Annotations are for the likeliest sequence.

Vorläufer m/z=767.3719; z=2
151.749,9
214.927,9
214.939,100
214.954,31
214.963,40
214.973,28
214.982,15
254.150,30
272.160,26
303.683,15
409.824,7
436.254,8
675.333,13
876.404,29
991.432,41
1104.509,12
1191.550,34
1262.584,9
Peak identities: y_9+ = 991.432 | y_11+ = 1191.550 | b_3-H2O+ = 254.150 | y_8+ = 876.404 | b_3+ = 272.160 | y_6+ = 675.333 | y_10+ = 1104.509 | y_12+ = 1262.584
Sequence: ASLASLDSNPSTNEK
Match confidence: 90%
Competing matches: none
Molecular formula: C62H104N18O27 | Monoisotopic mass: 1532.7318 Da | Precursor error: -1.7 ppm | Bond coverage: 6 of 14 | Precursor neutral mass: 1532.729 Da | Residues whose order the peaks leave open: A1-L3, S8-N9, P10-K15

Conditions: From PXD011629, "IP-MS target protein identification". The sample: material: SDS-PAGE gel band of immunoprecipitate; treatment: immunoprecipitation with monoclonal antibody; extract: antibody pull-down, in-gel digest. Cleaved with trypsin. The data were collected using HCD fragmentation.